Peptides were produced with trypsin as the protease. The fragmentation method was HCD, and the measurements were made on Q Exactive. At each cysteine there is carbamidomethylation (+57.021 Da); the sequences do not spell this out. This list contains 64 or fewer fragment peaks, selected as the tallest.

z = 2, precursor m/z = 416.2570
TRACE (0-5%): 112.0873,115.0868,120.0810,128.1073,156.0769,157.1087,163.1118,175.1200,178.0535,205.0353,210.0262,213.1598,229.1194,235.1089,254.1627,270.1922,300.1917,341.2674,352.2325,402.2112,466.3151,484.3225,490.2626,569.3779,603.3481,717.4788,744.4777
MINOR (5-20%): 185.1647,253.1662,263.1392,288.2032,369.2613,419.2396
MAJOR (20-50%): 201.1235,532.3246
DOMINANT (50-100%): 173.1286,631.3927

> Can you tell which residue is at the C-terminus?
Residue: phenylalanine (F).

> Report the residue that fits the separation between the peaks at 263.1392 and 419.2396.
The difference is 156.1004, which corresponds to arginine (R), residue mass 156.1011.

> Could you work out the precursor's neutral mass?
By the relation M = (m/z − 1.00728) × 2, M is 830.499 Da.

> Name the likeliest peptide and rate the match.
SLVLRPF
Confidence: high, 98%
Other candidates: none close

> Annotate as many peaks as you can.
imm R-NH3 = 112.0873 | imm F = 120.0810 | a2 = 173.1286 | int. LV-CO = 185.1647 | b2 = 201.1235 | int. LV = 213.1598 | int. RP = 254.1627 | y2 = 263.1392 | int. LR = 270.1922 | b3 = 300.1917 | int. VLR = 369.2613 | y3-NH3 = 402.2112 | y3 = 419.2396 | int. VLRP = 466.3151 | y4 = 532.3246 | b5 = 569.3779 | y5 = 631.3927 | y6 = 744.4777

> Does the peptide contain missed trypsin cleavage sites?
Missed sites: 0.

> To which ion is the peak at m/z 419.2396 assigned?
Peak m/z 419.2396 -> y3: the last 3 residues (RPF), charge 1+.

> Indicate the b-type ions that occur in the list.
b2, b3 and b5.

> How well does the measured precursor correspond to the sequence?
The calculated m/z comes out at 416.2580, for an error of -2.4 ppm.